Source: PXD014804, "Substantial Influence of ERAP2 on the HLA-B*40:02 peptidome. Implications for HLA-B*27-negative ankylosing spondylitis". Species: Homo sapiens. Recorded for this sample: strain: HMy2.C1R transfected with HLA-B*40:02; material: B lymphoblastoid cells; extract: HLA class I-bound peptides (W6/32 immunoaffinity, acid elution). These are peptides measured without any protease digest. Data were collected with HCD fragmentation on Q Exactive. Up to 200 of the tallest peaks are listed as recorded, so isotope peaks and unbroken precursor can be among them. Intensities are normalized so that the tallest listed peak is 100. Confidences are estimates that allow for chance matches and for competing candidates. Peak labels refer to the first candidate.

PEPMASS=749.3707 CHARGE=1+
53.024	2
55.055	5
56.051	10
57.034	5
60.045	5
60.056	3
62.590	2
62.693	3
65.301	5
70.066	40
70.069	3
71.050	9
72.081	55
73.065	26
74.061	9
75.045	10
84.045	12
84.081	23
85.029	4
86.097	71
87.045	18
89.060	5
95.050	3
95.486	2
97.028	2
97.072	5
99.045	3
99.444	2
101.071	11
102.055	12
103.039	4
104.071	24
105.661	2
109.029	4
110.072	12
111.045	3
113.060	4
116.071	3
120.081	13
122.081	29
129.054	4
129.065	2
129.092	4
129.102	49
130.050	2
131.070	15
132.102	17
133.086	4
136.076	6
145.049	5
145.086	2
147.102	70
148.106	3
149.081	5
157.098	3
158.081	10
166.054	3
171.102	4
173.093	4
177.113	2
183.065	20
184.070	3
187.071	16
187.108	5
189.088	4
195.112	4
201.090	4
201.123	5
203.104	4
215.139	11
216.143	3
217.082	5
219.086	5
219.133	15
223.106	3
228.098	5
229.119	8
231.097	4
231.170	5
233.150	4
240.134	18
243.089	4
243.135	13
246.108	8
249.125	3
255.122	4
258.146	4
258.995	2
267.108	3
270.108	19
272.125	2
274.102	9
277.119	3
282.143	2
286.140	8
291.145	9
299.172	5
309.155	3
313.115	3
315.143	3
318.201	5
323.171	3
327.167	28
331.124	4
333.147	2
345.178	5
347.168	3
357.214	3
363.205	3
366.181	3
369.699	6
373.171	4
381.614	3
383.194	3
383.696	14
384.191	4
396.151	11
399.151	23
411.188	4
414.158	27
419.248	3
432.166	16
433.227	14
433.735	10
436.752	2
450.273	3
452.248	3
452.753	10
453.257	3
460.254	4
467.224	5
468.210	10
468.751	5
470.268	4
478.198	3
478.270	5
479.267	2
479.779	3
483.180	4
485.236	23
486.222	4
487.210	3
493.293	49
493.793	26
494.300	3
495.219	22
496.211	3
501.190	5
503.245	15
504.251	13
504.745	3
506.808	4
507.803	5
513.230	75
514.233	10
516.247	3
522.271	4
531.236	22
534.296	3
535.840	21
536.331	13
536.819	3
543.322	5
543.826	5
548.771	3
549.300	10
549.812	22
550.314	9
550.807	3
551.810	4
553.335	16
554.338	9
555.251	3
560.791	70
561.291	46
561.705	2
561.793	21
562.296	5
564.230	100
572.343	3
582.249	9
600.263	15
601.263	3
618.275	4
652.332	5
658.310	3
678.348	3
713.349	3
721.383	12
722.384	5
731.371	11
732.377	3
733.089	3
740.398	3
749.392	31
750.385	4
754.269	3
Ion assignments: y1 +L 132.102, y2 +S 219.133, y3 +V 318.201, y4 +T 419.248, b2 +GE 187.071, b3 +S 274.102, b4 +G 331.124, b5 +T 432.166, b6 +V 531.236, b7 +S 618.275, y2-H2O 201.123, b4-H2O 313.115, b5-H2O 414.158, b6-H2O 513.230, b7-H2O 600.263, a3 246.108, a6 503.245, precursor-H2O 731.371, internal GTV-H2O 240.134, internal GTV 258.146, internal SGTV 345.178, S immonium 60.045, V immonium 72.081, T immonium 74.061, E-H2O immonium 84.045, L/I immonium 86.097, E immonium 102.055, b6-H2O iso1 514.233, b7-H2O iso1 601.263, precursor-H2O iso1 732.377
Interpretation: GESGTVSL
How sure: 98%
Alternative assignments: n/a
Modified residues: none
Molecular formula: C30H52N8O14
Matched intensity: 24%
Bonds covered: 6 of 7
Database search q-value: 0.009
From protein: E3 ubiquitin-protein ligase RNF19A (RNF19A, Q9NV58)
Position in protein: 577-584
Order not shown by the fragments: G1-E2